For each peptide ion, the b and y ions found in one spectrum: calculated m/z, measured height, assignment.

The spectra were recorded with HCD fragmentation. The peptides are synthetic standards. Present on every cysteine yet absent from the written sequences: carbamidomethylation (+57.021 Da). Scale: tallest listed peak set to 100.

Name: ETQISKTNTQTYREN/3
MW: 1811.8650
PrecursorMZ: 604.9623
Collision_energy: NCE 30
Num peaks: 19
133.061 5 y(1)+
231.098 9 b(2)+
341.661 4 y(5)++
359.156 9 b(3)+
405.691 2 y(6)++
418.204 10 y(3)+
456.215 3 y(7)++
581.268 28 y(4)+
627.807 15 y(10)++
671.323 100 y(11)++
682.315 65 y(5)+
727.865 59 y(12)++
791.895 21 y(13)++
810.374 22 y(6)+
842.418 2 y(14)++
902.458 2 b(8)+
911.422 8 y(7)+
1025.465 10 y(8)+
1126.512 15 y(9)+

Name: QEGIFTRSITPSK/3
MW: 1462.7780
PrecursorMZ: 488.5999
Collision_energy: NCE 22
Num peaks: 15
147.113 2 y(1)+
234.145 1 y(2)+
258.108 3 b(2)+
331.198 4 y(3)+
394.735 2 y(7)++
428.214 1 b(4)+
432.245 5 y(4)+
445.259 16 y(8)++
518.793 100 y(9)++
575.335 3 y(10)++
603.846 38 y(11)++
632.361 2 y(6)+
659.344 2 b(12)++
668.367 7 y(12)++
676.330 1 b(6)+

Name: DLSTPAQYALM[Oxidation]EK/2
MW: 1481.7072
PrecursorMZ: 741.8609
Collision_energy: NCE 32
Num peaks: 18
147.113 4 y(1)+
229.118 69 b(2)+
276.155 6 y(2)+
316.150 15 b(3)+
417.198 2 b(4)+
423.191 21 y(3)+
449.721 1 y(7)++
485.239 1 y(8)++
533.766 66 y(9)++
536.275 20 y(4)+
584.289 13 y(10)++
607.312 26 y(5)+
770.375 31 y(6)+
898.434 21 y(7)+
969.471 22 y(8)+
1066.524 100 y(9)+
1167.571 8 y(10)+
1254.604 11 y(11)+

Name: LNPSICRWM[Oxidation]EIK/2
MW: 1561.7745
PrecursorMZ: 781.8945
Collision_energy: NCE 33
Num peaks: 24
147.113 20 y(1)+
228.134 31 b(2)+
260.197 23 y(2)+
325.187 1 b(3)+
389.239 3 y(3)+
412.219 2 b(4)+
536.275 2 y(4)+
576.289 2 y(8)++
619.805 3 y(9)++
652.300 2 b(10)++
668.331 100 y(10)++
685.334 4 b(6)+
708.842 1 b(11)++
722.354 2 y(5)+
725.352 15 y(11)++
841.435 3 b(7)+
878.455 2 y(6)+
1027.514 2 b(8)+
1038.486 10 y(7)+
1151.570 6 y(8)+
1238.602 6 y(9)+
1303.592 11 b(10)+
1335.655 28 y(10)+
1416.676 3 b(11)+

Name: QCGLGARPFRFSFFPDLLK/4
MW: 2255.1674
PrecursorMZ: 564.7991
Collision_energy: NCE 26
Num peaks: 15
147.113 6 y(1)+
260.197 1 y(2)+
289.096 2 b(2)+
293.184 4 y(5)++
373.281 6 y(3)+
580.991 6 y(14)+++
585.361 9 y(5)+
599.998 66 y(15)+++
628.638 4 b(16)+++
637.693 12 y(16)+++
656.700 100 y(17)+++
710.044 15 y(18)+++
757.414 4 y(12)++
942.454 4 b(16)++
998.996 2 b(17)++